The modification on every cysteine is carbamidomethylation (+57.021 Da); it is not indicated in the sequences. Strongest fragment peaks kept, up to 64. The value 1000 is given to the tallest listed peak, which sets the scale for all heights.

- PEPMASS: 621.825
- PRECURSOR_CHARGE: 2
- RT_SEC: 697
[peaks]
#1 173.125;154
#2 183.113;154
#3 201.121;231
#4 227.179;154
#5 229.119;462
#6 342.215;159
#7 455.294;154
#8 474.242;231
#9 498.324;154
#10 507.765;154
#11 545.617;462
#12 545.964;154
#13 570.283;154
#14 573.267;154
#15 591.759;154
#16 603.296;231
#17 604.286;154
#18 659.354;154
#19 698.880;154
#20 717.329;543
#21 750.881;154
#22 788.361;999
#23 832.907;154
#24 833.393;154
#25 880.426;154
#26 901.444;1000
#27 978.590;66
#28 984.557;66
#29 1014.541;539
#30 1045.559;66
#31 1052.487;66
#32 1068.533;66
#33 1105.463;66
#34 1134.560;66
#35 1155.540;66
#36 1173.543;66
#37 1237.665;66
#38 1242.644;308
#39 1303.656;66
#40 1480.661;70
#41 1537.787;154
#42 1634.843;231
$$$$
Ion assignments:
474.242 y4
603.296 y5 +E
717.329 y6 +N
788.361 y7 +A
901.444 y8 +L
1014.541 y9 +I
507.765 y9(2+)
229.119 b2 +VE
455.294 b4 +IL
1068.533 b10
880.426 b8-NH3
201.121 a2
1242.644 p
Proposed peptide: VEILANEQGNR [50%]; VEIIANEQGNR [50%]
The I/L forms fit the peaks equally well.

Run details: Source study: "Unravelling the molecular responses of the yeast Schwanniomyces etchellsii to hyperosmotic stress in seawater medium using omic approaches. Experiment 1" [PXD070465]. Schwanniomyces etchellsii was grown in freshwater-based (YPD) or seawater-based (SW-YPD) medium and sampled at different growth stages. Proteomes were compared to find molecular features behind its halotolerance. Sample conditions: organism: Schwanniomyces etchellsii; strain: CECT 11406; material: yeast cells. The enzyme used for digestion was trypsin. Instrument | TripleTOF 6600+.